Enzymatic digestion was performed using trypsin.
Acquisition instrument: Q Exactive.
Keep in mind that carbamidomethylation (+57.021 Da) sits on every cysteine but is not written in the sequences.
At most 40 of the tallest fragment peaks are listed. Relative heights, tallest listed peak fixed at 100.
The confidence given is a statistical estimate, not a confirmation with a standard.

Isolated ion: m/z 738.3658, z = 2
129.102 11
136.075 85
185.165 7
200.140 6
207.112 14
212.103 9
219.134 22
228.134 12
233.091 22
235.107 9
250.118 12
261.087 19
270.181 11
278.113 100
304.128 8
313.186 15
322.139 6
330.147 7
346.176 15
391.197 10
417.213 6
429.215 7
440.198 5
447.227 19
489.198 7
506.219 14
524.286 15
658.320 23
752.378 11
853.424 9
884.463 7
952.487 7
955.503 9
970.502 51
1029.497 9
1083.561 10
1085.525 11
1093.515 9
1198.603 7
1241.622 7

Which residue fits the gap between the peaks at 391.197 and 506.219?
For a gap of 115.022, the match is aspartate (D), with residue mass 115.027.

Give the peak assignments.
219.134 → y(2)
447.227 → y(4)
658.320 → y(6)
970.502 → y(9)
1085.525 → y(10)
1198.603 → y(11)
278.113 → b(2)
391.197 → b(3)
506.219 → b(4)
1029.497 → b(9)
429.215 → y(4)-H2O
952.487 → y(9)-H2O
261.087 → b(2)-NH3
489.198 → b(4)-NH3
250.118 → a(2)
200.140 → int(NL-CO)
212.103 → int(PN)
228.134 → int(NL)
313.186 → int(PSK)
330.147 → int(PMT)
440.198 → int(PNPM)
136.075 → immonium Y

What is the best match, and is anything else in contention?
YNLDPSKPNPMTV, almost certain, 99%

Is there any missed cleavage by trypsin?
No site was missed.